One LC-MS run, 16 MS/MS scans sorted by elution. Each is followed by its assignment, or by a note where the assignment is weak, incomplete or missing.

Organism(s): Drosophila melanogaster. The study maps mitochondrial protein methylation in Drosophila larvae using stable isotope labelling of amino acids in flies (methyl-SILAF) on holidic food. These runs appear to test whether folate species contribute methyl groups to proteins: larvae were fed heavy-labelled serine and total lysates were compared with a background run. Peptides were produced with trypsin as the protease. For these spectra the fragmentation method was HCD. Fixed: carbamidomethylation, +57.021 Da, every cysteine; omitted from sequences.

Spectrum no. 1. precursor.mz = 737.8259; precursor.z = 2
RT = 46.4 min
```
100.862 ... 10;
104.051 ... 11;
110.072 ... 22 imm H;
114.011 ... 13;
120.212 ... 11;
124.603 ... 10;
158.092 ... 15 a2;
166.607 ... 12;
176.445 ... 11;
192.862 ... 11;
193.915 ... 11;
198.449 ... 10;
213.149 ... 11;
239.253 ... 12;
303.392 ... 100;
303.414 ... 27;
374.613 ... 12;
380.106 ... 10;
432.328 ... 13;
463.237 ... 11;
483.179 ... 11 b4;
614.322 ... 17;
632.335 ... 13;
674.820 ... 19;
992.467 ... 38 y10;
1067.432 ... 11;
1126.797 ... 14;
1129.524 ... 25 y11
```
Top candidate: NACHGSDSEASALR (0.60)
Precursor neutral mass: 1473.637 Da

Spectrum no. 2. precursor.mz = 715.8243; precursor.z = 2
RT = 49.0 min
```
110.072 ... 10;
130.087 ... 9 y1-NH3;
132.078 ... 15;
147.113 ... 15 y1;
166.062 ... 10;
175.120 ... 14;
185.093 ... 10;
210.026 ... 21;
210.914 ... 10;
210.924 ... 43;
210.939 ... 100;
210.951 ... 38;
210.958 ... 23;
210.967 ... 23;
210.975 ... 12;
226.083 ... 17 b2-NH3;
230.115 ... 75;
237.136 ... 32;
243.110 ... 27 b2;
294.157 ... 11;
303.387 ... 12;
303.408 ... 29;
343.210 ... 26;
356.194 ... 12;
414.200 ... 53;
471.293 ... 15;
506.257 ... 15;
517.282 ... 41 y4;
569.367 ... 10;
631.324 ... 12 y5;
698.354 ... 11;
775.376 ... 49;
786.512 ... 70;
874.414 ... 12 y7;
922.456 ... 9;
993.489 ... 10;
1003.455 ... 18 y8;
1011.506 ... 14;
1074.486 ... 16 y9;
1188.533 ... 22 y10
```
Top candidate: NQNAEQDNPCLK (0.99)
Molecular formula: C56H91N19O23S; Precursor error: +5.9 ppm; Cleavages seen: 7 of 11; Precursor neutral mass: 1429.634 Da

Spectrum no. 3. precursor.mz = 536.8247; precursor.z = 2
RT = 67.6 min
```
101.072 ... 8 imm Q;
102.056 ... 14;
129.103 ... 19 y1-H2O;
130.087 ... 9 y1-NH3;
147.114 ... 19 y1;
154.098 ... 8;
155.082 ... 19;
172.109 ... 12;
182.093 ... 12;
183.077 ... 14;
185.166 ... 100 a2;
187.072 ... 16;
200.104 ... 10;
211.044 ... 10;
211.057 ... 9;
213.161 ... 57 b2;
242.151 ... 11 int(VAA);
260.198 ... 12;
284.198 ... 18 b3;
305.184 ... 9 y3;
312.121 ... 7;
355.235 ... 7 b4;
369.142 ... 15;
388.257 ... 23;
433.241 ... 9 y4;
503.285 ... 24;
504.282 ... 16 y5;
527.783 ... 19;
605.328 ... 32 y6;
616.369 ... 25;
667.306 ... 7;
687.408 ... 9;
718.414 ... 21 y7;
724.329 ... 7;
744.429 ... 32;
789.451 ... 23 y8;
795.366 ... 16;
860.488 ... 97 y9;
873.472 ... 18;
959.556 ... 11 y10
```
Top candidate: IVAALTAQASK (0.99)
Molecular formula: C47H85N13O15; Precursor error: +5.6 ppm; Cleavages seen: 9 of 10; Precursor neutral mass: 1071.635 Da
Probable second peptide in the scan: QAEGAIDGALK (2+, m/z 536.79): b2 200.104, y2 260.198, y4 388.257, y5 503.285, y6 616.369, y7 687.408, y8 744.429, y9 873.472

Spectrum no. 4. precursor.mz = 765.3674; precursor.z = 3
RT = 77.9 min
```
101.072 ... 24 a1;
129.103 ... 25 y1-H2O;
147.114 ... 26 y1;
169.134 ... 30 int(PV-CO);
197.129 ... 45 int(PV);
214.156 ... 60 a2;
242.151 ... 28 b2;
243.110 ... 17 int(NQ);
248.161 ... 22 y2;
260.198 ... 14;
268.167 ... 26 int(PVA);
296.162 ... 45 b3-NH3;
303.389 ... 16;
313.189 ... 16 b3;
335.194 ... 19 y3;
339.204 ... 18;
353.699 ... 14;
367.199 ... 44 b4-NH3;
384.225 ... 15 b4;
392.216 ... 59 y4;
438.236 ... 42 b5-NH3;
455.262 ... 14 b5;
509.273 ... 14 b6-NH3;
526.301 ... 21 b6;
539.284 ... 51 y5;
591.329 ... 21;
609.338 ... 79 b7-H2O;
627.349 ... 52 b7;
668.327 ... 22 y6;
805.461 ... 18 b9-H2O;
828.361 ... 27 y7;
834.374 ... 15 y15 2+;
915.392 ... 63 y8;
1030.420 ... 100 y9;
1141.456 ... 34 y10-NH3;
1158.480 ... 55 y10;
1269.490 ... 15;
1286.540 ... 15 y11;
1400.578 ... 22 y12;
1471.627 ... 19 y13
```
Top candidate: QIAAAATPVANQQDSCEFGSTK (0.99)
Molecular formula: C95H152N28O36S; Precursor error: +6.9 ppm; Cleavages seen: 19 of 21; Precursor neutral mass: 2293.080 Da

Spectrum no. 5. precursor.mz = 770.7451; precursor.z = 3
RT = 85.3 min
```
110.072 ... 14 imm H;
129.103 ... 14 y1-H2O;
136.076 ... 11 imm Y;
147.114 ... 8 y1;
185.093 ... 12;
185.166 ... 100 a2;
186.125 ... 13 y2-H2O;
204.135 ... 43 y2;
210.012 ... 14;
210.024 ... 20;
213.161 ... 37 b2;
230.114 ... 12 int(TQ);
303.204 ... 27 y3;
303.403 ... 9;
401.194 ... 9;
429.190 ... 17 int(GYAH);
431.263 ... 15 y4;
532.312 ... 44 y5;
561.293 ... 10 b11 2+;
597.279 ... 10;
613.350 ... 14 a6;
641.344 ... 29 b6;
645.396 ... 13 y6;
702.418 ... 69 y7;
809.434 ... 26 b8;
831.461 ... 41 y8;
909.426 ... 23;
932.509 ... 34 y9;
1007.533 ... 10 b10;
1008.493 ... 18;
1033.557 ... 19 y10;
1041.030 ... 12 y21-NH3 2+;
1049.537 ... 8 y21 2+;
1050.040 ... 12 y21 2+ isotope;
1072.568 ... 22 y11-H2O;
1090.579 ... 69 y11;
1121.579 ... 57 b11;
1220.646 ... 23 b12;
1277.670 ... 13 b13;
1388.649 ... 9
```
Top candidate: LVGYAHPAPTNVGTTEGITQVGK (0.99)
Molecular formula: C102H164N28O33; Precursor error: +5.2 ppm; Cleavages seen: 16 of 22; Precursor neutral mass: 2309.213 Da

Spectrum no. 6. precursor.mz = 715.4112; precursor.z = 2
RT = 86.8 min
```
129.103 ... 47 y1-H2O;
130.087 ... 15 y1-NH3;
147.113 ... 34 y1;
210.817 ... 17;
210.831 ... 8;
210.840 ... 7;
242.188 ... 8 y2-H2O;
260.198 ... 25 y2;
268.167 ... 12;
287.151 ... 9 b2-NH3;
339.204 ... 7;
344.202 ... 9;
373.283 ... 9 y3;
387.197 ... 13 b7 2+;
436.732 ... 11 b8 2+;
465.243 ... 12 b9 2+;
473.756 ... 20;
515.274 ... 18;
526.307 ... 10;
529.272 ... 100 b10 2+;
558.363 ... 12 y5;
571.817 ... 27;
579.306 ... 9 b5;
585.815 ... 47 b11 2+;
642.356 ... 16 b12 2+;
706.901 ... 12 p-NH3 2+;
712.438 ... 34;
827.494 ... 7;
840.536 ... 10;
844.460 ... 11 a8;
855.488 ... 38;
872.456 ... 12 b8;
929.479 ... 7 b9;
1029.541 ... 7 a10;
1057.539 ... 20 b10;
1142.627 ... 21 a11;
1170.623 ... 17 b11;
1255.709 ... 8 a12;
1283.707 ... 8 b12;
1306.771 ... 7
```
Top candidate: FRGFAHGVGQIIK (0.99)
Molecular formula: C67H104N20O15; Precursor error: +6.2 ppm; Cleavages seen: 7 of 12; Precursor neutral mass: 1428.808 Da
Probable second peptide in the scan: AAPRPPPPAPVAALKPAVAQVK (3+, m/z 716.10): y7 712.438, y8 840.536, b9 855.488, b14 1306.771

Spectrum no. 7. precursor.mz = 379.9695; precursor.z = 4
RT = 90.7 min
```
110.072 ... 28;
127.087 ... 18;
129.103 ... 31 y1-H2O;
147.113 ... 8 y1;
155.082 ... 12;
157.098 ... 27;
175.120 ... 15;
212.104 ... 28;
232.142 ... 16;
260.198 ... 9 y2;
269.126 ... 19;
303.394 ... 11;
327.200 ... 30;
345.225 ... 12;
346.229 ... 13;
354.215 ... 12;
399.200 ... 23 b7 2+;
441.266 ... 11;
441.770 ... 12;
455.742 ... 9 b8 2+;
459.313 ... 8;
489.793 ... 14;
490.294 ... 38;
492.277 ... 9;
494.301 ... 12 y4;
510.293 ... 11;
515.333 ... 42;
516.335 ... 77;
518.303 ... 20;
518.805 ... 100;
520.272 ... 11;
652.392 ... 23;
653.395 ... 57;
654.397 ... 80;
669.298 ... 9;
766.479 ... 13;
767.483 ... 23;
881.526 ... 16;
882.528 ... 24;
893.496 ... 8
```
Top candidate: KPNERGDLIAYLK (0.90)
Molecular formula: C68H113N19O20; Precursor error: +5.2 ppm; Cleavages seen: 5 of 12; Precursor neutral mass: 1515.849 Da

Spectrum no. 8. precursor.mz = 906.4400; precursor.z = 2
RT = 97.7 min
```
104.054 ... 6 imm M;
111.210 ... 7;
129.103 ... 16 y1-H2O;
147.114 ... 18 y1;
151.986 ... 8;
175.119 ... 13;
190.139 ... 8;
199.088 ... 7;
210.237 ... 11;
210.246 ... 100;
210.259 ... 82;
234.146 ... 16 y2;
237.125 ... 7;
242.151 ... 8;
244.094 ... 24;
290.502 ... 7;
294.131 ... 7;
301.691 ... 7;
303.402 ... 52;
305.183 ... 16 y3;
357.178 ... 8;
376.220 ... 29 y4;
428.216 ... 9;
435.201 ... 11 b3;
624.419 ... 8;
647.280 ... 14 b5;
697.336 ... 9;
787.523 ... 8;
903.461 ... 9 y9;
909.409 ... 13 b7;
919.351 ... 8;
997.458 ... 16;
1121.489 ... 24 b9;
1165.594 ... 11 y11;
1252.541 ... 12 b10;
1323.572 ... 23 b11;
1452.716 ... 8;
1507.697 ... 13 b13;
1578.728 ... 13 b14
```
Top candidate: DYRPDVYPDMAIAASK (0.99)
Molecular formula: C80H122N20O26S; Precursor error: +5.2 ppm; Cleavages seen: 10 of 15; Precursor neutral mass: 1810.865 Da

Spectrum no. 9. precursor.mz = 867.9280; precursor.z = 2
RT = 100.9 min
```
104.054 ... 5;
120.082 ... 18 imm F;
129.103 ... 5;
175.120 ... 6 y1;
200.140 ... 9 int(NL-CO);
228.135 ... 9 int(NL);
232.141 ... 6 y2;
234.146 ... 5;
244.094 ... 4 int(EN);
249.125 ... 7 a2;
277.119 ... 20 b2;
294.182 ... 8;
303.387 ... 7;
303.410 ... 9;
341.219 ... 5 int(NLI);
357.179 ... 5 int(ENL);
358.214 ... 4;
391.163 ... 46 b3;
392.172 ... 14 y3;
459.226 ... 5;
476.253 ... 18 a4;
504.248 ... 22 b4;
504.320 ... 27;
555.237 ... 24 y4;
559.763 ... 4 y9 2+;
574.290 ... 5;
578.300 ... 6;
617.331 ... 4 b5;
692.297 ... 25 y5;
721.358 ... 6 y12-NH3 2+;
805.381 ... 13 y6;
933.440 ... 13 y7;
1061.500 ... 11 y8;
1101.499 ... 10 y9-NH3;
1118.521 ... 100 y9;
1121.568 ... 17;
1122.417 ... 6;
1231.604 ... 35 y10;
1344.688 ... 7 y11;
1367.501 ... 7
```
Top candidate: FENLIGQQLHYCGR (0.99)
Molecular formula: C76H115N23O22S; Precursor error: +6.1 ppm; Cleavages seen: 12 of 13; Precursor neutral mass: 1733.841 Da

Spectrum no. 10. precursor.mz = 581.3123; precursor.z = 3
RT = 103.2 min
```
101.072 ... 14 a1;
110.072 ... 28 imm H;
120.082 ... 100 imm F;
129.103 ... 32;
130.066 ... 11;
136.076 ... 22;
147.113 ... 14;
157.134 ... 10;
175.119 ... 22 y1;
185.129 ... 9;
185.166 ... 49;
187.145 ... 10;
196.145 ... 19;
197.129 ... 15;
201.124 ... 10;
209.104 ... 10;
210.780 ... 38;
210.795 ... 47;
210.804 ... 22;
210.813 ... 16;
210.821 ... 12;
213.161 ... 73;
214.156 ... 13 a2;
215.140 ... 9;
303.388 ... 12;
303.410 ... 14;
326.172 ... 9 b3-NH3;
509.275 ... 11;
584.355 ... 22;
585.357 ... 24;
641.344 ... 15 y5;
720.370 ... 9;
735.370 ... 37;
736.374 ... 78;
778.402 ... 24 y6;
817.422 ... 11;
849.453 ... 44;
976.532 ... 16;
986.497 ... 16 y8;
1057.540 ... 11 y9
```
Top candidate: QLTSAAIAHAHAFFTR (0.90)
Molecular formula: C79H120N24O21; Precursor error: +5.2 ppm; Cleavages seen: 5 of 15; Precursor neutral mass: 1740.915 Da

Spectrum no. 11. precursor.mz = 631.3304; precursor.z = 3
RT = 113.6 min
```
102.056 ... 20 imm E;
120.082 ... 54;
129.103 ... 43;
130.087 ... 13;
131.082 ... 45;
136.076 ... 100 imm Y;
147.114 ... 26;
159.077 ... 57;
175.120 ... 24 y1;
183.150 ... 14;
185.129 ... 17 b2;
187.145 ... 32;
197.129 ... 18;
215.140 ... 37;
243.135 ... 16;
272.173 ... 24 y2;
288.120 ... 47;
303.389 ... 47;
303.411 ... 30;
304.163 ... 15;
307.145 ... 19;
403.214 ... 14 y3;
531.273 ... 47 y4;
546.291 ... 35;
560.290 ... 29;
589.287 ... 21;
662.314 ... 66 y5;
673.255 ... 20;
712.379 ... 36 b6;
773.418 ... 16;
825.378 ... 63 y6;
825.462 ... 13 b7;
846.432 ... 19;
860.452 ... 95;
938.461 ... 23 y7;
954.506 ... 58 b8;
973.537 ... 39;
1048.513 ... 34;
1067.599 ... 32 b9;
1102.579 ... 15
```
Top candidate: ALNRQELELYMQMPR (0.90)
Molecular formula: C81H134N24O24S2; Precursor error: +13.2 ppm; Cleavages seen: 10 of 14; Precursor neutral mass: 1890.969 Da

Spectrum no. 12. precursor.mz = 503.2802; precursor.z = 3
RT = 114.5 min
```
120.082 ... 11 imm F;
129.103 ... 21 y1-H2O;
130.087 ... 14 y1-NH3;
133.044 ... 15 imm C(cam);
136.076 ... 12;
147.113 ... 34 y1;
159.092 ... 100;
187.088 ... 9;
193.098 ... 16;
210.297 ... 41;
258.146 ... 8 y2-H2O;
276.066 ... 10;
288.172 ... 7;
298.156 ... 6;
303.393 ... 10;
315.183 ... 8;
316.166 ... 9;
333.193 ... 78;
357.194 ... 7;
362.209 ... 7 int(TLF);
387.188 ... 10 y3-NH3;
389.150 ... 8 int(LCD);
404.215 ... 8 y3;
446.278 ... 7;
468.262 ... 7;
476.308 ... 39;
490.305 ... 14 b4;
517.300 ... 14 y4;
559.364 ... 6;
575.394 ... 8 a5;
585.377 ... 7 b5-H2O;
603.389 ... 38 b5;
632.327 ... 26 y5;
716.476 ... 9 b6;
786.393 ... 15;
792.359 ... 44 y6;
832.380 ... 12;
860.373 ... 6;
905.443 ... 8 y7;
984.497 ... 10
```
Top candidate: KTLFLLCDIQEK (0.99)
Molecular formula: C68H114N16O20S; Precursor error: +4.7 ppm; Cleavages seen: 7 of 11; Precursor neutral mass: 1506.819 Da

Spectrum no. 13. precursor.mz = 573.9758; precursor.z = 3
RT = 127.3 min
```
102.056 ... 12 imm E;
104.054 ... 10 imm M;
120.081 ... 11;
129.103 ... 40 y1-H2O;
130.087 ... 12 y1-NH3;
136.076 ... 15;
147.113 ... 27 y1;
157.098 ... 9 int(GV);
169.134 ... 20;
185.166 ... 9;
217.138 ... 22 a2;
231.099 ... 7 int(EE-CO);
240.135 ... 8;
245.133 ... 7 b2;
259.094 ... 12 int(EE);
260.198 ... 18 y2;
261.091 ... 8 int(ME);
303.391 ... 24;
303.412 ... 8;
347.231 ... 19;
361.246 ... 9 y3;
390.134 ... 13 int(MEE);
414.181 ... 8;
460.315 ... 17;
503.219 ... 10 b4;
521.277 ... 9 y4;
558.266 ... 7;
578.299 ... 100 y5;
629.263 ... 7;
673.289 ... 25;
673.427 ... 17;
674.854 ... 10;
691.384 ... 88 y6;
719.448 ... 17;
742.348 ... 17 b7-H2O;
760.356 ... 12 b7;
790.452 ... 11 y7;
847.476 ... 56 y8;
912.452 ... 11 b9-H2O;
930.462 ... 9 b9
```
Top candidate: IMEEIGSLGVLGCTIK (0.99)
Molecular formula: C74H130N18O24S2; Precursor error: +6.3 ppm; Cleavages seen: 11 of 15; Precursor neutral mass: 1718.906 Da

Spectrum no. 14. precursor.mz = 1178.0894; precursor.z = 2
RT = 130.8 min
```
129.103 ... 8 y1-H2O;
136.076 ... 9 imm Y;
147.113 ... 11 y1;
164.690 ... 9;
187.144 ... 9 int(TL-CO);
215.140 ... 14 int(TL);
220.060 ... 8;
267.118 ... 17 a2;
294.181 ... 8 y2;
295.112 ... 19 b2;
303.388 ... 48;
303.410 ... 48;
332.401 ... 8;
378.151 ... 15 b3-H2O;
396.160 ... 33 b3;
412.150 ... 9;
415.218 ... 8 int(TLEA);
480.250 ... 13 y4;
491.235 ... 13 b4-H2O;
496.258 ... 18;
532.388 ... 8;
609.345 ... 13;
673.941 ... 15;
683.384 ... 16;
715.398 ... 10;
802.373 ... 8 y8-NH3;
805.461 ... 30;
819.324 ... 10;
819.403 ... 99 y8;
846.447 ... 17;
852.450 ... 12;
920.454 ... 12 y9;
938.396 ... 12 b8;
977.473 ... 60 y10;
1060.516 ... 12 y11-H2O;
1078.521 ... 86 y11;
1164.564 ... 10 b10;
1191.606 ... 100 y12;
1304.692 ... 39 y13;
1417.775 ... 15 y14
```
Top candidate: YMTLEANDLILTGTPNGADAFK (0.99)
Molecular formula: C104H163N25O35S; Precursor error: +7.6 ppm; Cleavages seen: 12 of 21; Precursor neutral mass: 2354.164 Da

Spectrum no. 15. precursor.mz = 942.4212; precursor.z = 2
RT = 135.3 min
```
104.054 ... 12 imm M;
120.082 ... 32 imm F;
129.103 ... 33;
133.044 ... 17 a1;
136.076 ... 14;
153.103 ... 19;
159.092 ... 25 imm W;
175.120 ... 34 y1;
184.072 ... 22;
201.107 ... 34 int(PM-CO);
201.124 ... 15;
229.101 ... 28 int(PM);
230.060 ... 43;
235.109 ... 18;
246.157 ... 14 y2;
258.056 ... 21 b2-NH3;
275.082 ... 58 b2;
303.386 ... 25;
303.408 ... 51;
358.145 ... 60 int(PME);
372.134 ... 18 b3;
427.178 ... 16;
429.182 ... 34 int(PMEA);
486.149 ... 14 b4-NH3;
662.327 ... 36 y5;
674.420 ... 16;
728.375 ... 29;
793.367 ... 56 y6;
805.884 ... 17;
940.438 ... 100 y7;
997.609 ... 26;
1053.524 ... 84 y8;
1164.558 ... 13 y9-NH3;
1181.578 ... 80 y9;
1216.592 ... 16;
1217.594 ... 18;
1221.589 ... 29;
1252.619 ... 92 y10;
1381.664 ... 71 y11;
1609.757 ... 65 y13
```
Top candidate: CNPMEAQLFMTEWAR (0.99)
Molecular formula: C81H122N22O24S3; Precursor error: +6.0 ppm; Cleavages seen: 11 of 14; Precursor neutral mass: 1882.828 Da

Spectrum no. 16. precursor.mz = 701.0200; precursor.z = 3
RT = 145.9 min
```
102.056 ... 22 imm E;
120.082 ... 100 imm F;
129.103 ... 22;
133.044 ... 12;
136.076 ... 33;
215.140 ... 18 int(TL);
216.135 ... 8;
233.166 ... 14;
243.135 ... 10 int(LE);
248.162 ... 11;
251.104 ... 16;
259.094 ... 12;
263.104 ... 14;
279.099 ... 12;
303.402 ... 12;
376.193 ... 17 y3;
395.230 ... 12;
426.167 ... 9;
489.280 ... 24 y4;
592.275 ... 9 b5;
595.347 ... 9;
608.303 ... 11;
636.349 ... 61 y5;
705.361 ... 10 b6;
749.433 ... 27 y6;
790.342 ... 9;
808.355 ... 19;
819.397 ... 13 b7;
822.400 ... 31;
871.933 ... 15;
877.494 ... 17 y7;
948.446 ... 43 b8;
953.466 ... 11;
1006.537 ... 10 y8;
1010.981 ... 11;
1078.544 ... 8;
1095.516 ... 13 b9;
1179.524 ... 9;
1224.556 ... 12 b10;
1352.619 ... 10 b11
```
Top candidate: (-17.03)-QLEHTLNEFEQLFLNSR (0.99)
Molecular formula: C94H141N25O30; Precursor error: +5.0 ppm; Cleavages seen: 10 of 16; Precursor neutral mass: 2100.038 Da